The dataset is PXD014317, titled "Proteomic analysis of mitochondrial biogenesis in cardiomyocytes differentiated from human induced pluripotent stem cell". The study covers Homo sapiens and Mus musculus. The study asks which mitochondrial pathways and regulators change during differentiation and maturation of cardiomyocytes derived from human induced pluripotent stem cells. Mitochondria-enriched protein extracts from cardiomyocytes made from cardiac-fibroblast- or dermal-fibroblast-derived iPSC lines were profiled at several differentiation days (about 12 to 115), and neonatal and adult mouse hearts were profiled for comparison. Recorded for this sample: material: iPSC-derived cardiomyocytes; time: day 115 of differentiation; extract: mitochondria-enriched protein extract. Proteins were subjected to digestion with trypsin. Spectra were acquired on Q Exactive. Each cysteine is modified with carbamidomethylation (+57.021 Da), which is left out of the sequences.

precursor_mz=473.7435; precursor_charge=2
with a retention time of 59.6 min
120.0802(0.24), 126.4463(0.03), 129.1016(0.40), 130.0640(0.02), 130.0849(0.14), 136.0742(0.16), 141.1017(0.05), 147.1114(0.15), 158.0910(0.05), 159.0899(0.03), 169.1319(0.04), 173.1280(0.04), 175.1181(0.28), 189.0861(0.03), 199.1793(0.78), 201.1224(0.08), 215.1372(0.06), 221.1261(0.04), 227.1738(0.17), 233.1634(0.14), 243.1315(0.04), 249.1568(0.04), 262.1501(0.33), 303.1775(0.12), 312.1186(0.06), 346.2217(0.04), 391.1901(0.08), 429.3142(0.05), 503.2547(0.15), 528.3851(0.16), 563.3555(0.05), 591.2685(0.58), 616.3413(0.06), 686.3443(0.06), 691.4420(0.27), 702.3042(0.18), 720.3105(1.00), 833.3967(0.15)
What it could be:
1) IIEAEESR, 0.99
Formula: C39H67N11O16
Theoretical neutral mass: 945.4767 Da
Mass error: -4.5 ppm
Share of listed intensity explained: 58%
Bonds covered: 6 of 7
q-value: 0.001
Order not fixed by the main ion series: A4-E5
Annotation: y6 (720.3105), a2 (199.1793), y5 (591.2685), y2 (262.1501), y1 (175.1181), y6-H2O (702.3042), b2 (227.1738), y7 (833.3967), y3 (391.1901), int(IE-CO) (215.1372), y1-NH3 (158.0910), int(IE) (243.1315)